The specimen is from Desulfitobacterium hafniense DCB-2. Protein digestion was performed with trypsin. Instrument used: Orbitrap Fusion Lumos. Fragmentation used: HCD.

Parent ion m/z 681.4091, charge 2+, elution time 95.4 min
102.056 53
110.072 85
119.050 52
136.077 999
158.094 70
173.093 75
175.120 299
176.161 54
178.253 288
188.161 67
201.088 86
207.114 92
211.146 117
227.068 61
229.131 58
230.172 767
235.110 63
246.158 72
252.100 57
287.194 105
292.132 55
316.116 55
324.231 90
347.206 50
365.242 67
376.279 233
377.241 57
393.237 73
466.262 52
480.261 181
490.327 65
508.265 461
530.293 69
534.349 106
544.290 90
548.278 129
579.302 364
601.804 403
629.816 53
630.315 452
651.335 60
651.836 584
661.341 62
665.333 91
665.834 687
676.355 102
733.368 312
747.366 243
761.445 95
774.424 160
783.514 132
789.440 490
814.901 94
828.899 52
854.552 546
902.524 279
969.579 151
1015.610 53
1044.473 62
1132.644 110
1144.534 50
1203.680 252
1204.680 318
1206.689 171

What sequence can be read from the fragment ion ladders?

Precursor m/z 681.4091, charge 2+, neutral mass 1360.804 Da.

y ions, from the C-terminus, starting at water plus a proton (19.018):
y1 175.120: +156.102 = R
y2 246.158: +71.038 = A
y3 347.206: +101.048 = T
y ion 783.514: +436.308 = a gap that this step does not resolve
y ion 854.552: +71.038 = A
y ion 969.579: +115.027 = D
Gap between the last y ion and the whole peptide (MH+): 392.23 = Y with the terminal +229.16

b series read N-terminus first; origin at a proton (1.007):
b1 393.237: +392.230 = Y with the terminal +229.16
b2 508.265: +115.028 = D
b3 579.302: +71.037 = A
b4 676.355: +97.053 = P
b5 789.440: +113.085 = L/I
b6 902.524: +113.084 = L/I
b7 1015.610: +113.086 = L/I
Remaining mass between the last b ion and MH+ - H2O: 328.19 = a gap that this step does not resolve

Answer: the peptide is (+229.16)-YDAPLLLTAR, with calculated mass 1360.792 Da. Telling L from I takes more than these masses.

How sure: 99%
Labelled peaks: [(136.077, "Y immonium"), (158.094, "y(1)-NH3"), (175.120, "y(1)"), (229.131, "y(2)-NH3"), (230.172, "cleaved tag"), (246.158, "y(2)"), (287.194, "y(5)(2+)"), (324.231, "internal PLL"), (347.206, "y(3)"), (365.242, "a(1)"), (393.237, "b(1)"), (508.265, "b(2)"), (579.302, "b(3)"), (676.355, "b(4)"), (761.445, "a(5)"), (783.514, "y(7)"), (789.440, "b(5)"), (854.552, "y(8)"), (902.524, "b(6)"), (969.579, "y(9)"), (1015.610, "b(7)")]